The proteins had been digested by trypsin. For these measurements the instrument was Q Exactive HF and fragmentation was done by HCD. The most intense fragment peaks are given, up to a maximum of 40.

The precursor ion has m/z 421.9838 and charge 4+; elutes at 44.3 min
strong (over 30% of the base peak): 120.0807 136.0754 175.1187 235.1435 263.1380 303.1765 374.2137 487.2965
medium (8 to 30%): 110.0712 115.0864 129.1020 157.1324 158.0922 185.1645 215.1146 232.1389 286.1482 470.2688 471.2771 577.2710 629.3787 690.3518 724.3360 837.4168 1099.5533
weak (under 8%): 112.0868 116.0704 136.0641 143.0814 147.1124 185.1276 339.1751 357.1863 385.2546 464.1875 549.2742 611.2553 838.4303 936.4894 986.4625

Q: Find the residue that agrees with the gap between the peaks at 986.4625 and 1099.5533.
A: Observed 113.0908, residue mass 113.0841, matched to leucine or isoleucine (L/I).

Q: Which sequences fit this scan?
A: YVFPDGHGIIVLAAGR [high]

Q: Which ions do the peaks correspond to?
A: H immonium at 110.0712; R-NH3 immonium at 112.0868; internal AA-CO at 115.0864; F immonium at 120.0807; Y immonium at 136.0754; internal AA at 143.0814; internal LA-CO at 157.1324; y1-NH3 at 158.0922; y1 at 175.1187; internal LA at 185.1276; y2-NH3 at 215.1146; y2 at 232.1389; a2 at 235.1435; b2 at 263.1380; y3-NH3 at 286.1482; y3 at 303.1765; y4-NH3 at 357.1863; y4 at 374.2137; internal PDGHG at 464.1875; y5-NH3 at 470.2688; y5 at 487.2965; internal PDGHGI at 577.2710; b9 at 986.4625; b10 at 1099.5533

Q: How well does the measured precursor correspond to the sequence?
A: The theoretical value, m/z 421.9847, yields a relative error of -2.1 ppm.